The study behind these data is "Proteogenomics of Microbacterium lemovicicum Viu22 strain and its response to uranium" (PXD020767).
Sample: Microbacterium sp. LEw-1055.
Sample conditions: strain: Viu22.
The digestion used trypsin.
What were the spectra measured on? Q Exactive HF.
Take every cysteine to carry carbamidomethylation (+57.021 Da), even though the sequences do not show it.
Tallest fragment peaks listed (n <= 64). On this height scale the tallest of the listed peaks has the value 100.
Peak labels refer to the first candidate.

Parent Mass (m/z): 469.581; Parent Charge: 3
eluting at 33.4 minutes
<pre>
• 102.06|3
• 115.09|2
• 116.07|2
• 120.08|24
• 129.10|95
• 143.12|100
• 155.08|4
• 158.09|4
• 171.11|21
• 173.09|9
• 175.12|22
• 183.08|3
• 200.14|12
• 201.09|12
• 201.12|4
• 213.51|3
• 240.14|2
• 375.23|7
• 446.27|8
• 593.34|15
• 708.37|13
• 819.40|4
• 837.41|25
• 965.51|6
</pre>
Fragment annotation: 102.06 [imm. E], 120.08 [imm. F], 143.12 [a2], 155.08 [int. AT-H2O], 158.09 [y1-NH3], 171.11 [b2], 173.09 [int. AT], 175.12 [y1], 183.08 [int. EA-H2O], 200.14 [int. AK], 201.09 [int. EA], 201.12 [int. TV], 375.23 [y3], 446.27 [y4], 593.34 [y5], 708.37 [y6], 819.40 [y7-H2O], 837.41 [y7], 965.51 [y8]
Top candidate: AVEAAKEDFATVR
Match confidence: confident, 99%
Competing matches: none found
Mods: none
Chemical formula: C61H99N17O21
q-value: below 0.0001
From protein: Ribosome-recycling factor (frr, A0A147FC11)
Protein positions: 16-28
Precursor neutral mass: 1405.721 Da
Order taken from the database: A1-V2, E3-A5, T11-V12